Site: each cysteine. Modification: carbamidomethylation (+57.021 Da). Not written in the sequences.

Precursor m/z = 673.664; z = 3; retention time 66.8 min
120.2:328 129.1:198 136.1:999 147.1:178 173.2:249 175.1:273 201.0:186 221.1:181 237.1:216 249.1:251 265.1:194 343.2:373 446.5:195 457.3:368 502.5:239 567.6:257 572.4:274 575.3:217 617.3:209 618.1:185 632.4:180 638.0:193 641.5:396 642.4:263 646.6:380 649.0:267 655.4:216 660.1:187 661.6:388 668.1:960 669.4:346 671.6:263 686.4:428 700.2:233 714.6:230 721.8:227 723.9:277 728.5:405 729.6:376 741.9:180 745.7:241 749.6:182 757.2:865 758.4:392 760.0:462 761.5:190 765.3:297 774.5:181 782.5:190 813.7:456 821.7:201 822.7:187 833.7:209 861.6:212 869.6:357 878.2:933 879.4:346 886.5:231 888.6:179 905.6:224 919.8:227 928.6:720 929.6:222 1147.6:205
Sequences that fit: {"YTELLRDLEEANDNPAR": "99%"}
PTMs: none
Molecular formula: C85H135N25O32
Theoretical neutral mass: 2017.9705 Da
Explained intensity: 35%
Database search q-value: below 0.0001
Species: Toxoplasma gondii
Neutral mass: 2017.970 Da
Residues the ladder does not order: L5-D7, L8-E9, E10-A11, P15-A16
Peak labels: imm. Y at 136.1 | y1 at 175.1 | b2 at 265.1 | y3 at 343.2 | b7^2+ at 446.5 | y4 at 457.3 | b9^2+ at 567.6 | y5 at 572.4 | y6-NH3 at 669.4 | y6 at 686.4 | y13^2+ at 757.2 | y14^2+ at 813.7 | y15^2+ at 878.2 | y8 at 886.5 | y16^2+ at 928.6

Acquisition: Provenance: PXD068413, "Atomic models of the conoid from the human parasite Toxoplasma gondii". The specimen is from Toxoplasma gondii. Digestion was done with trypsin. Instrument = Orbitrap Eclipse. Fragment m/z values are accurate only to about 0.5.